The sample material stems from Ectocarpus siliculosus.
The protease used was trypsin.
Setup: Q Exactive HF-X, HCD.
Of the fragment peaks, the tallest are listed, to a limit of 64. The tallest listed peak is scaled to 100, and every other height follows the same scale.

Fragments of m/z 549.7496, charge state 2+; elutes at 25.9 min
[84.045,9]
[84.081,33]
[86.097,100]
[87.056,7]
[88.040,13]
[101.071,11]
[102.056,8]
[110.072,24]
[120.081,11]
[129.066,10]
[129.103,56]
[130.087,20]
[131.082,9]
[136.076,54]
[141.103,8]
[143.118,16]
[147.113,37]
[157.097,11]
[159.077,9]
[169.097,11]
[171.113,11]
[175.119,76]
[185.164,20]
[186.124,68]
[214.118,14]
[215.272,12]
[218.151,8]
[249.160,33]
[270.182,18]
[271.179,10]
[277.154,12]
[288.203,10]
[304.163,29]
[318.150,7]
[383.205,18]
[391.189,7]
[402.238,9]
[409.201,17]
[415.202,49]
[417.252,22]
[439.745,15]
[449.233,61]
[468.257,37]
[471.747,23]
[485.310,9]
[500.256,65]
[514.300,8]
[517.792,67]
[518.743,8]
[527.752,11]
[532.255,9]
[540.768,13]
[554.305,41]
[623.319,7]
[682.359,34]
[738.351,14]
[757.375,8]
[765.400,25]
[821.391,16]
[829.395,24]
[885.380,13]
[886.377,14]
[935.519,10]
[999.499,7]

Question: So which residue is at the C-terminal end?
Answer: Arginine (R)

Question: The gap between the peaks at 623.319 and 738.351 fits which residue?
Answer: It works out to 115.032, which fits aspartate (D) (residue mass 115.027).

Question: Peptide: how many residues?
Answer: The peptide has 9 residues.

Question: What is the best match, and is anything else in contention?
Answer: NVM[Oxidation]DTM[Oxidation]ISR (secure, 98%)

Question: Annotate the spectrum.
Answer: 86.097 [L/I immonium], 87.056 [a1], 88.040 [D immonium], 175.119 [y1], 186.124 [a2], 214.118 [b2], 623.319 [y5], 738.351 [y6], 885.380 [y7], 886.377 [y7 isotope]

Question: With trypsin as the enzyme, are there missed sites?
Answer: The peptide contains none.